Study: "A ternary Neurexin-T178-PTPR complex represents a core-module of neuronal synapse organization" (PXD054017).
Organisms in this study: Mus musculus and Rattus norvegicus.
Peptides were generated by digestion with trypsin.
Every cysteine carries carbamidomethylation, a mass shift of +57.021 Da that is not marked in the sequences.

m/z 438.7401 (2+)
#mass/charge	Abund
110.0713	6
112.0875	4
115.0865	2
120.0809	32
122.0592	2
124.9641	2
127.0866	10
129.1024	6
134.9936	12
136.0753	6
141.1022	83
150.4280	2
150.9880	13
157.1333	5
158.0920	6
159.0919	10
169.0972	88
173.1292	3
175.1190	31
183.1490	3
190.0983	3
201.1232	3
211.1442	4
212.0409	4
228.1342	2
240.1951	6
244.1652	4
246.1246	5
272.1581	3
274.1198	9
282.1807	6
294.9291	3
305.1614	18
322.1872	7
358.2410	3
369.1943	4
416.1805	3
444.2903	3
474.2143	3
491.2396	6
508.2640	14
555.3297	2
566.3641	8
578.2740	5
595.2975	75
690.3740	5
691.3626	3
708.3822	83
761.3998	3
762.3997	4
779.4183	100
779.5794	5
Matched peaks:
175.1190 → y1 +R
322.1872 → y2 +F
508.2640 → y3 +W
595.2975 → y4 +S
708.3822 → y5 +I
779.4183 → y6 +A
169.0972 → b2 +PA
282.1807 → b3 +I
158.0920 → y1-17
305.1614 → y2-17
491.2396 → y3-17
578.2740 → y4-17
690.3740 → y5-18
762.3997 → y6-17
141.1022 → a2
173.1292 → int(IS-28)
201.1232 → int(IS)
246.1246 → int(SW-28)
272.1581 → int(AIS)
274.1198 → int(SW)
112.0875 → immonium R-17
120.0809 → immonium F
159.0919 → immonium W
Top hit: PAISWFR
Estimated probability: 0.99
Formula: C43H61N11O9
Calculated monoisotopic mass: 875.4654 Da
Share of listed intensity explained: 82%
Backbone bonds with an ion: 6 of 6
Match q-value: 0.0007
Species: Rattus norvegicus
Precursor neutral mass: 875.466 Da
Termini: one end was not made by the enzyme
Order taken from the database: none